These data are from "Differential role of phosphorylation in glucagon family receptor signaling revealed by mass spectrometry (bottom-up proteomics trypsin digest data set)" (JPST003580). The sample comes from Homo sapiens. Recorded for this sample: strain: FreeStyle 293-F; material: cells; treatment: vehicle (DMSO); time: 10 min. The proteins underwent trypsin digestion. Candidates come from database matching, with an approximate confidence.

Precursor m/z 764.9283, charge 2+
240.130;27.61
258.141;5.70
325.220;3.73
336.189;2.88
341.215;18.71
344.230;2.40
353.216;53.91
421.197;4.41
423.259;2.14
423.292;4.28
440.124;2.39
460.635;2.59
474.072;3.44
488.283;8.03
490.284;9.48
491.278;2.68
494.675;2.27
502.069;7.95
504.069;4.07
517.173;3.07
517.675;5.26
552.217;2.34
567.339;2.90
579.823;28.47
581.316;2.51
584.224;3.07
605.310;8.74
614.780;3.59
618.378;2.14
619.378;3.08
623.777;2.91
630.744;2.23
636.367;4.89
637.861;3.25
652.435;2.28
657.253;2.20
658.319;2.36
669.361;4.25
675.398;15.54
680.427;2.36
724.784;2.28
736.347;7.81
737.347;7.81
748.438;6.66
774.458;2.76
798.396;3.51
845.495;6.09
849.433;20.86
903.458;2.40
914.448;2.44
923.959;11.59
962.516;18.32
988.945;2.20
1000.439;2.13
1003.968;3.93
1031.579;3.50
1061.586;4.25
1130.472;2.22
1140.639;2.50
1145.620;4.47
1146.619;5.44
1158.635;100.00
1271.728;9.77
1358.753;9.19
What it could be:
- (+57.02)-ISLPVILMDETLK (confidence 0.85)
- anything else (confidence 0.15)
Modifications: carbamidomethylation on the N-terminus; Theoretical neutral mass: 1527.8582 Da; Matched intensity: 63%; Backbone bonds with an ion: 9 of 12; Protein's organism: Homo sapiens; Measured neutral mass: 1527.842 Da
Ion assignments: 240.130 b(2)-H2O, 258.141 b(2), 353.216 b(3)-H2O, 423.292 int. LPVI, 490.284 y(4), 579.823 y(10)²⁺, 605.310 y(5), 636.367 y(11)²⁺, 652.435 a(6), 669.361 int. PVILMD, 680.427 b(6), 736.347 y(6), 849.433 y(7), 962.516 y(8), 1061.586 y(9), 1140.639 y(10)-H2O, 1158.635 y(10), 1271.728 y(11), 1358.753 y(12)